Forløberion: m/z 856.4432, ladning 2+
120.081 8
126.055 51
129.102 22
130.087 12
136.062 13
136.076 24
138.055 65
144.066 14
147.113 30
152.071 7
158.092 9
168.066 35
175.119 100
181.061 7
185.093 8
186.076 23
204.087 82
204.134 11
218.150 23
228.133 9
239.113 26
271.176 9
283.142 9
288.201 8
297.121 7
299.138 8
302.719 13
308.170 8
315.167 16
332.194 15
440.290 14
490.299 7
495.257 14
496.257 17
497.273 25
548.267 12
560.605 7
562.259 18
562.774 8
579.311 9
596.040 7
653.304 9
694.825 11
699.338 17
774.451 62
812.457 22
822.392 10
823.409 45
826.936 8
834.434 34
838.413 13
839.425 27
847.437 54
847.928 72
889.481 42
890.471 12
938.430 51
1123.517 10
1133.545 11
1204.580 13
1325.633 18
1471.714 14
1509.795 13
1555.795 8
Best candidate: HTLRAEDDGQVTTIR 99%
Formula: C70H118N24O26
Monoisotopic mass: 1710.8649 Da
Bonds covered: 9 of 14
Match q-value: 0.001
Neutral mass: 1710.872 Da
Residues whose order the peaks leave open: H1-T2, L3-R4, E6-D7, G9-Q10
Peak annotations:
175.119 y(1)+ +R
288.201 y(2)+ +I
490.299 y(4)+ +TT
774.451 y(7)+ +GQV
889.481 y(8)+ +D
1133.545 y(10)+ +ED
1204.580 y(11)+ +A
239.113 b(2)+ +HT
823.409 b(7)+
938.430 b(8)+ +D
1123.517 b(10)+ +GQ
562.259 b(10)++
158.092 y(1)-NH3+
271.176 y(2)-NH3+
653.304 b(12)-H2O++
847.437 parent-H2O++
847.928 parent-NH3++

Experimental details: Organisms in this study: Caenorhabditis elegans and Homo sapiens. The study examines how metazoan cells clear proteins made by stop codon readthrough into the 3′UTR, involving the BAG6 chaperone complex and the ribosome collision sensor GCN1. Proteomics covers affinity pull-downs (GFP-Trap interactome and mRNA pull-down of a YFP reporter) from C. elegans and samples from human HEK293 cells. The peptides come from proteins digested with trypsin. MS/MS on Q Exactive HF, fragmentation by HCD.